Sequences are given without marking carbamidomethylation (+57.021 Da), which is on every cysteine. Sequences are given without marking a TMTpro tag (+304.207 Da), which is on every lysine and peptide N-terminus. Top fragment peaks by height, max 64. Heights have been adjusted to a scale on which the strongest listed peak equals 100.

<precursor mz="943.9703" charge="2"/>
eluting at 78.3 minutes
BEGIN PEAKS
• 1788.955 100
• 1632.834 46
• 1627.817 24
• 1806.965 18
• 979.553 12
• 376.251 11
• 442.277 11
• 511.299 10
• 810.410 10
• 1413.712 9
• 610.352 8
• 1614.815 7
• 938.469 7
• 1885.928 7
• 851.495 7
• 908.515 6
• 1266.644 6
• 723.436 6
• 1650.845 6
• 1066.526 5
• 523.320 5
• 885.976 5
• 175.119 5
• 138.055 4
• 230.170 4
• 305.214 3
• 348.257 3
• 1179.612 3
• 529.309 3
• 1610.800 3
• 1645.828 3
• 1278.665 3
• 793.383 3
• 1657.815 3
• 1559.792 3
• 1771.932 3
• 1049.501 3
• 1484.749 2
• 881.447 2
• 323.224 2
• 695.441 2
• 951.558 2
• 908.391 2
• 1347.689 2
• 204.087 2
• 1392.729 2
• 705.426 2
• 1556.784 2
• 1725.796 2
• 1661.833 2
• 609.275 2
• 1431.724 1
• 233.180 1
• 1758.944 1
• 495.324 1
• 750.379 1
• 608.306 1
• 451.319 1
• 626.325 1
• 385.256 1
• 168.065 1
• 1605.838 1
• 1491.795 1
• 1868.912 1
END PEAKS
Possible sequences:
1. AFSIQGAPSDS[Phospho]GPLR (prob. 99%)
Error: +0.0 ppm; Share of listed intensity explained: 36%; Backbone bonds with an ion: 11 of 14; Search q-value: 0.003; Measured neutral mass: 1885.926 Da
Peak assignments:
  979.553 b_7
  376.251 b_1
  442.277 y_4
  511.299 y_5-H3PO4
  810.410 y_8-H3PO4
  1413.712 y_14-H3PO4
  610.352 b_3
  938.469 y_10-H3PO4
  851.495 b_5
  908.515 b_6
  1266.644 y_13-H3PO4
  723.436 b_4
  1066.526 y_11-H3PO4
  523.320 b_2
  175.119 y_1
  305.214 intact tag
  348.257 a_1
  1179.612 y_12-H3PO4
  1278.665 b_10
  881.447 y_9-H3PO4
  695.441 a_4
  951.558 a_7
  908.391 y_8
  1347.689 b_11-H3PO4
  705.426 b_4-H2O
  609.275 y_5
  495.324 a_2
  626.325 y_6-H3PO4
  385.256 y_3

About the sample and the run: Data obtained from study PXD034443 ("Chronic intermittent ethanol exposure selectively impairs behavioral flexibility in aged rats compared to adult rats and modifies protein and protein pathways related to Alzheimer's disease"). Taxon: Rattus norvegicus. The sample: material: hippocampus; time: young adult (8 weeks old at start); tmt mix: ethanol gavage and water gavage rats; fraction: 22. The digesting enzyme was trypsin. The experiment used Q Exactive HF as its mass spectrometer.